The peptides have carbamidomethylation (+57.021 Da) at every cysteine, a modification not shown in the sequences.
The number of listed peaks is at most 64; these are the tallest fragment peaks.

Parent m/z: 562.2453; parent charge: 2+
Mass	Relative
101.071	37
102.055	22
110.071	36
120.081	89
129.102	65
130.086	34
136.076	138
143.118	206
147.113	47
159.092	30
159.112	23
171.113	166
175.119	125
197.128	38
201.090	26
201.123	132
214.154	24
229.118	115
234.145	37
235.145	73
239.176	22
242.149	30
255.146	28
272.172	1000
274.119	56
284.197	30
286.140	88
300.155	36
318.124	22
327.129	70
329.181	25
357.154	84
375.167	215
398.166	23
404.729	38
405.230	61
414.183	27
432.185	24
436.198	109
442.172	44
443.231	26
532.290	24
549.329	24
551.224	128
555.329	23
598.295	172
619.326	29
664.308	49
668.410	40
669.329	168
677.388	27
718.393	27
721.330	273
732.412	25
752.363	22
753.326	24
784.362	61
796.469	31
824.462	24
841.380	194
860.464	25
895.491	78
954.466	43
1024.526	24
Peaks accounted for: F immonium at 120.081 | y1 at 175.119 | y2-NH3 at 318.124 | y3 at 436.198 | b5-H2O at 442.172 | y4 at 551.224 | y5 at 664.308 | y6 at 721.330
First choice: TD[Dehydrated]GFGIDTCR, probability 0.75 or T[Dehydrated]DGFGIDTCR, probability 0.10 or none of these, probability 0.15
Neutral mass: 1122.476 Da

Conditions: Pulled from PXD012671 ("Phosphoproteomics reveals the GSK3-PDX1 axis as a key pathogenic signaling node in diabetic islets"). The study covers Homo sapiens and Mus musculus. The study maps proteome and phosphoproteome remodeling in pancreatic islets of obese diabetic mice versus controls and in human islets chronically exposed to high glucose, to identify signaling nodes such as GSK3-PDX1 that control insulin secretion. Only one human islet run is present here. Experimental condition: material: pancreatic islets. The proteins were cleaved with trypsin. The instrument in this experiment was Q Exactive; ions were fragmented by HCD.